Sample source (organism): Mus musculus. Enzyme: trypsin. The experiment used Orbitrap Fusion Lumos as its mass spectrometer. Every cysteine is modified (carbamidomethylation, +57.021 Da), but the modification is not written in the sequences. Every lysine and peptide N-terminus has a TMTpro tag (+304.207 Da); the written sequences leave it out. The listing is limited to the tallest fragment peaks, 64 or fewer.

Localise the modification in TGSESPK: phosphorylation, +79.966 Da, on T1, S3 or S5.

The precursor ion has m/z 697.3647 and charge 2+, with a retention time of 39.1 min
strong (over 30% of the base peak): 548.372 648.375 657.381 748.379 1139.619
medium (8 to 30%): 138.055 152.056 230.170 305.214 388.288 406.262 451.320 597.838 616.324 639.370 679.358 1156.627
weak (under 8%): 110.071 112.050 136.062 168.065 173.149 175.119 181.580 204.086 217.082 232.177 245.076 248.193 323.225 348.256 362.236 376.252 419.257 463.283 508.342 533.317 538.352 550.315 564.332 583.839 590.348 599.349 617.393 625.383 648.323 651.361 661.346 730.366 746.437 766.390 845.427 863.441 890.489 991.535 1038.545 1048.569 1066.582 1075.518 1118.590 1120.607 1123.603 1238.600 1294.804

The observation of b(3) at 550.315 and b(4) at 679.358 is consistent with S5 and inconsistent with S3. Judged by b(1) at 406.262, b(3) at 550.315 and b(4) at 679.358, the fit is to S5 and not to T1. Position of the modification: S5. Written out: TGSES(ph)PK.

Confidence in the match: very high, 99%
Peak assignments:
305.214	tag ion
406.262	b(1)
451.320	y(1)
463.283	b(2)
548.372	y(2)
550.315	b(3)
617.393	y(3)-H3PO4
648.375	p-H3PO4^2
651.361	a(4)
661.346	b(4)-H2O
679.358	b(4)
746.437	y(4)-H3PO4
748.379	b(5)-H3PO4
845.427	b(6)-H3PO4
890.489	y(6)-H3PO4